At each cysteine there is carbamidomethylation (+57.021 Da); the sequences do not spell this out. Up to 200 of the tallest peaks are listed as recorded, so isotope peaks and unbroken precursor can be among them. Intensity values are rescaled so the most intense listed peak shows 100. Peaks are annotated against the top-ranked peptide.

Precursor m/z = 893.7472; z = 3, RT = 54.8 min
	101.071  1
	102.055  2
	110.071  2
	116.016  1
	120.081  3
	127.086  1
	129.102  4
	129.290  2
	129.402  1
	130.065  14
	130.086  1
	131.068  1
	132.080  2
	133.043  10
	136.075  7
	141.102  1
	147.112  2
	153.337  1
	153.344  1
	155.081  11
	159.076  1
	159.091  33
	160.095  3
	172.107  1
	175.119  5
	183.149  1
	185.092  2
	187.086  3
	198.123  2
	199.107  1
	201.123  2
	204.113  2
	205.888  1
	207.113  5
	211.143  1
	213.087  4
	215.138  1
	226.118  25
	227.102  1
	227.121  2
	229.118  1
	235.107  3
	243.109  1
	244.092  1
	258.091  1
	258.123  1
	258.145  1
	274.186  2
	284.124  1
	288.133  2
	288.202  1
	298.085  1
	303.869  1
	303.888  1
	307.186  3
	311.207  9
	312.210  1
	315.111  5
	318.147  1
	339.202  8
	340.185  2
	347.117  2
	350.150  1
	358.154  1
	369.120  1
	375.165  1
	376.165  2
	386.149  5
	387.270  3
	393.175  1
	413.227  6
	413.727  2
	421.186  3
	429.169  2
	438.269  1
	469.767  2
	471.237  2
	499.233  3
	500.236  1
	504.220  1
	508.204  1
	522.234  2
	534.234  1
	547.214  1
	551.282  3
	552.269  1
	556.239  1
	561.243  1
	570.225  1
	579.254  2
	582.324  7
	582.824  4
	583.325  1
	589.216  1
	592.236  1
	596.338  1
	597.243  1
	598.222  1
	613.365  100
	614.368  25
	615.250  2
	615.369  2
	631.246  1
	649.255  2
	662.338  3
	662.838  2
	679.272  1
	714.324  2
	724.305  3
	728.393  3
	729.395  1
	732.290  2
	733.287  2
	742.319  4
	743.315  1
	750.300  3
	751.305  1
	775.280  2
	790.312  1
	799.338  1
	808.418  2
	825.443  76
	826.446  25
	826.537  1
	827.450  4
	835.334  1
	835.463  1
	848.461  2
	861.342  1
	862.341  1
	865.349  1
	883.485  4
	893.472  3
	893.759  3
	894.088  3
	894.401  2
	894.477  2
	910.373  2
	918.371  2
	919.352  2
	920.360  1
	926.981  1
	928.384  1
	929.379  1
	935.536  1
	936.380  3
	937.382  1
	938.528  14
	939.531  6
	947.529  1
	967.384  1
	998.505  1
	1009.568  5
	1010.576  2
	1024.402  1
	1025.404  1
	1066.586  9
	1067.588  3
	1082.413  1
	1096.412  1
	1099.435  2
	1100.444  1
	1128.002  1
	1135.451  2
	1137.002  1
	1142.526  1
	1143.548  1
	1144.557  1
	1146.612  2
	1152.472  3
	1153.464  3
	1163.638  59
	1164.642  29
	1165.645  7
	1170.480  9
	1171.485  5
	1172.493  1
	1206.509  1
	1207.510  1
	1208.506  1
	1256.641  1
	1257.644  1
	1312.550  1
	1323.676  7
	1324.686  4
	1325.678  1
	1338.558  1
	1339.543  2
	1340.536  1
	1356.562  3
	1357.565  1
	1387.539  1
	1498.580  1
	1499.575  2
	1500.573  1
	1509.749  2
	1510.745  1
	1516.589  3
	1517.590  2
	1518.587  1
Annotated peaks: E immonium 102.055; PG-CO internal 127.086; C(cam) immonium 133.043; Y immonium 136.075; PG internal 155.081; TG internal 159.076; W immonium 159.091; W immonium M+1 160.095; y1 175.119; LP-CO internal 183.149; PD-CO internal 185.092; PE-CO internal 199.107; a2 207.113; LP internal 211.143; PD internal 213.087; PGA internal 226.118; PE internal 227.102; PGA internal M+1 227.121; b2 235.107; GNA internal 243.109; GEG internal 244.092; CP internal 258.091; AW internal 258.123; y2 274.186; WT internal 288.133; y5 2+ 307.186; CPG internal 315.111; PGAL internal 339.202; PEI internal 340.185; WC internal 347.117; YW internal 350.150; CPGA internal 386.149; y3 387.270; y7 2+ 413.227; y7 2+ M+1 413.727; b3 421.186; y8 2+ 469.767; b4-H2O 504.220; b4 522.234; PGALPD internal 551.282; PDPEI internal 552.269; b5-H2O 561.243; b5 579.254; y11 2+ 582.324; y11 2+ M+1 582.824; y11 2+ M+2 583.325; y5-NH3 596.338; y5 613.365; y5 M+1 614.368; y5 M+2 615.369; y12 2+ 662.338; y12 2+ M+1 662.838; a6 714.324; b6-H2O 724.305; y6 728.393; y6 M+1 729.395; b6 742.319; b7 799.338; y7-NH3 808.418; y7 825.443; y7 M+1 826.446; y7 M+2 827.450; b8-H2O 910.373; b8 928.384; b8 M+1 929.379; y8 938.528; y8 M+1 939.531; b9-H2O 967.384; y9 1009.568; y9 M+1 1010.576; y10 1066.586; y10 M+1 1067.588; b10-NH3 1082.413; b10 1099.435; b10 M+1 1100.444; y11-NH3 1146.612; b11-H2O 1152.472; b11-NH3 1153.464; y11 1163.638; y11 M+1 1164.642; y11 M+2 1165.645; b11 1170.480; b11 M+1 1171.485; b11 M+2 1172.493; y12 1323.676; y12 M+1 1324.686; y12 M+2 1325.678; b12-H2O 1338.558; b12-NH3 1339.543; b12-NH3 M+1 1340.536; b12 1356.562; b12 M+1 1357.565; b13-H2O 1498.580; b13-NH3 1499.575; b13-NH3 M+1 1500.573; y13 1509.749; y13 M+1 1510.745; b13 1516.589; b13 M+1 1517.590; b13 M+2 1518.587
Candidates:
1. AYWTGYGEGNAWCPGALPDPEIVR | very strong
Modifications: only the fixed ones | Molecular formula: C122H171N31O36S | Mass error: -1.0 ppm | Matched intensity: 80% | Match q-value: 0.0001 | From protein: Nebulin-related-anchoring protein (NRAP, Q86VF7) | Residues whose order the peaks leave open: A1-Y2, G9-N10, P20-E21

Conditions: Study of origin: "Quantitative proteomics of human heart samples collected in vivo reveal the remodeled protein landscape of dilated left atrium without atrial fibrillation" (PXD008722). Sample organism: Homo sapiens. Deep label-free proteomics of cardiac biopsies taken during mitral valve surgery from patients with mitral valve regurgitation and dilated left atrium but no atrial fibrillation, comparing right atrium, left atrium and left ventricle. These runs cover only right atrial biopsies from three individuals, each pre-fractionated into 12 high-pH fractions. The sample: material: right atrium biopsy; clinical group: mitral valve regurgitation; fraction: 12. Digestion: trypsin. Acquisition: HCD on Q Exactive.